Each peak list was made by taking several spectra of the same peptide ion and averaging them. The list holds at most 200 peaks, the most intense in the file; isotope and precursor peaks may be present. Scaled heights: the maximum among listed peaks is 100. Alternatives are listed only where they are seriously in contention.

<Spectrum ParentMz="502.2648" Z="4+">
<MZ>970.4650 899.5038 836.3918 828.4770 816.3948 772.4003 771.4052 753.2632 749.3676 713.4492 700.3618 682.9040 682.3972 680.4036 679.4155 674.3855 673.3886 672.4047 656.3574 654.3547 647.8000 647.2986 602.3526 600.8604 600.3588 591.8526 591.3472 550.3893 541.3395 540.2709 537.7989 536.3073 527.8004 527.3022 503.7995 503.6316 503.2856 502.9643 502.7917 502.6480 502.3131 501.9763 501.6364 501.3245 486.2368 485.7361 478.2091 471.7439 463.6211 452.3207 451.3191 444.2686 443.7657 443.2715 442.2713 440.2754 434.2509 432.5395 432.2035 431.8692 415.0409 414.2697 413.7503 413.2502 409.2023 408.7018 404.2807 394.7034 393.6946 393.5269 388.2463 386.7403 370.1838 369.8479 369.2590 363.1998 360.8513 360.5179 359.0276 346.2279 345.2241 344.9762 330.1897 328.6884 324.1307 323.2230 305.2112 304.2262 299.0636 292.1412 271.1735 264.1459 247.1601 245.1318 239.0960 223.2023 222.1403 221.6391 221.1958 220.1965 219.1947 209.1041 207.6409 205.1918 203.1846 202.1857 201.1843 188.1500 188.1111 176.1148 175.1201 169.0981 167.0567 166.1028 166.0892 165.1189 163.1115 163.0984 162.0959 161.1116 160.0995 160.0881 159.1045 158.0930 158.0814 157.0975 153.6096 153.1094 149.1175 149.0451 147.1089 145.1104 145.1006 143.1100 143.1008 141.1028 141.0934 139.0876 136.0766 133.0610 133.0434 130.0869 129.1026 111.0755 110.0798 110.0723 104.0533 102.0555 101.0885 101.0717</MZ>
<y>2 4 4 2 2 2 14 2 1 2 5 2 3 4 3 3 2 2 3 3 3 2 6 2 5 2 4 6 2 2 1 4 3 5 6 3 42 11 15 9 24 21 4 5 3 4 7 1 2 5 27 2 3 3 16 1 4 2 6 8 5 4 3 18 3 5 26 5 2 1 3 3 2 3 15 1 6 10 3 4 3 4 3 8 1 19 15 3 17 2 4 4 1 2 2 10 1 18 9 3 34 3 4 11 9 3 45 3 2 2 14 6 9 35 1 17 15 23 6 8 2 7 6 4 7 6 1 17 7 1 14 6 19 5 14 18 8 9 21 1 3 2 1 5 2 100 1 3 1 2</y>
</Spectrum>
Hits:
* [iTRAQ8plex]-HVDC[Carbamidomethyl]PGHADYVK[iTRAQ8plex], probability 0.99
Theoretical neutral mass: 2005.0301 Da | Cleavages seen: 10 of 11 | Residues the ladder does not order: P5-G6
Interpreted peaks:
mz,ion
110.0723,imm(H)
111.0755,imm(H) M+1
133.0434,imm(C(cam))
136.0766,imm(Y)
221.6391,b1(2+)
222.1403,b1(2+) M+1
271.1735,b2(2+)
292.1412,internal PGH
305.2112,intact tag
324.1307,internal HAD
328.6884,b3(2+)
369.8479,b7(3+)
370.1838,b7(3+) M+1
393.5269,b8(3+)
408.7018,b4(2+)
409.2023,b4(2+) M+1
431.8692,b9(3+)
432.2035,b9(3+) M+1
432.5395,b9(3+) M+2
442.2713,b1
443.2715,b1 M+1
444.2686,b1 M+2
451.3191,y1
452.3207,y1 M+1
478.2091,internal PGHAD
485.7361,b6(2+)
486.2368,b6(2+) M+1
541.3395,b2
550.3893,y2
647.2986,b9(2+)
713.4492,y3
816.3948,b4
828.4770,y4
899.5038,y5
970.4650,b6

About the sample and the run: Sampled organism(s): Escherichia coli. The fragments were produced by HCD.